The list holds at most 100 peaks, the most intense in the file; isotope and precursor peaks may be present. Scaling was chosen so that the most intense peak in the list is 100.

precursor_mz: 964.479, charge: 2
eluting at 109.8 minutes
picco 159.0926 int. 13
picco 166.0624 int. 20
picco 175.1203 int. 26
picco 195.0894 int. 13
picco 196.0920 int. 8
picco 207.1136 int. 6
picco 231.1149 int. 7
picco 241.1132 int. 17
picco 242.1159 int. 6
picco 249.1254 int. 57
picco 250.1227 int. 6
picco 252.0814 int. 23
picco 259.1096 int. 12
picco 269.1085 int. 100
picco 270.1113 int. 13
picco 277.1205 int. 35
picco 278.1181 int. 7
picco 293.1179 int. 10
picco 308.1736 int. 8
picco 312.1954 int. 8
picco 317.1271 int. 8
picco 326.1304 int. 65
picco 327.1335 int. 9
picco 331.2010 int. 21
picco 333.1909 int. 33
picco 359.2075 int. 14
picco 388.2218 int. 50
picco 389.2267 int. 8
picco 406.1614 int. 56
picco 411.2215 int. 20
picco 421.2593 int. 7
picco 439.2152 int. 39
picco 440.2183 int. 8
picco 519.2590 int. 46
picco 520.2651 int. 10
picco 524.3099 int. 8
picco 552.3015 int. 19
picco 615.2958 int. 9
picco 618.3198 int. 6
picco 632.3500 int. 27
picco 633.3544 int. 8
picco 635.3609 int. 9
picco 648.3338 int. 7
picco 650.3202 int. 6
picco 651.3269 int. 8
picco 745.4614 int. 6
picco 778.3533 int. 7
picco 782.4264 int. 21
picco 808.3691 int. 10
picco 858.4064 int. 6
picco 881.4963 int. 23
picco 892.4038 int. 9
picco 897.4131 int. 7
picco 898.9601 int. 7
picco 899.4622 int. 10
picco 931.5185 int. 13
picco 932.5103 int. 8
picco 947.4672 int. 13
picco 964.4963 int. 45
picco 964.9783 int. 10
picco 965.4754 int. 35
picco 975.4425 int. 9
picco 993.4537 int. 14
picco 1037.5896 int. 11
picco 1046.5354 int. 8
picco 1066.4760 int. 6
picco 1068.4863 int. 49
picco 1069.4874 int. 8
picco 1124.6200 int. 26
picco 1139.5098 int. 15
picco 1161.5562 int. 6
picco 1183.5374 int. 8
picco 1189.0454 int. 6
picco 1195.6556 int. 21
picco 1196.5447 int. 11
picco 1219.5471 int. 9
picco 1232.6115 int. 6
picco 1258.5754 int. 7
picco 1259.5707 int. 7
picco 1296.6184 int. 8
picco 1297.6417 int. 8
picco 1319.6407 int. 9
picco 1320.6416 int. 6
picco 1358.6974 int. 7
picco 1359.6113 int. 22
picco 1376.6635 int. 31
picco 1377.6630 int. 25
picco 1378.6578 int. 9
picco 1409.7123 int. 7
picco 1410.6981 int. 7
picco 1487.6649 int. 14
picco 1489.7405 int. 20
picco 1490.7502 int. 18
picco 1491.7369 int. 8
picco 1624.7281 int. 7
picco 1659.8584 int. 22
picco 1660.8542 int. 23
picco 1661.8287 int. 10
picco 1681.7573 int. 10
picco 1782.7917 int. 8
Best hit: MHGLLGSADDWLLMGPSK (99%)
Intensity explained: 46%; Bonds covered: 15 of 17; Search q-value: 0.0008; Protein match: Egg-specific protein (693022, Q17219); Protein positions: 239-256; Precursor neutral mass: 1926.943 Da; Residues whose order the peaks leave open: P16-K18
Peak identities: imm. W = 159.0926; a2 = 241.1132; internal GPS = 242.1159; b2 = 269.1085; b2 13C = 270.1113; internal HGL = 308.1736; b3 = 326.1304; b3 13C = 327.1335; y3 = 331.2010; y4 = 388.2218; y4 13C = 389.2267; a4 = 411.2215; internal HGLL = 421.2593; b4 = 439.2152; b4 13C = 440.2183; y5 = 519.2590; y5 13C = 520.2651; a5 = 524.3099; b5 = 552.3015; y6 = 632.3500; y6 13C = 633.3544; y12-H2O^2 = 651.3269; y17^2 = 898.9601; y17^2 13C = 899.4622; y8 = 931.5185; y9 = 1046.5354; y10 = 1161.5562; b11 = 1183.5374; y11 = 1232.6115; b12 = 1296.6184; y12 = 1319.6407; y12 13C = 1320.6416; y13 = 1376.6635; y13 13C = 1377.6630; y13 13C2 = 1378.6578; b13 = 1409.7123; y14 = 1489.7405; y14 13C = 1490.7502; y16 = 1659.8584; y16 13C = 1660.8542

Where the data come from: Taxonomy: Bombyx mori. Recorded for this sample: material: whole animal; time: egg, freshly laid (white); stage: egg. The protease used was trypsin. Run on Orbitrap Exploris 480, fragmented with HCD.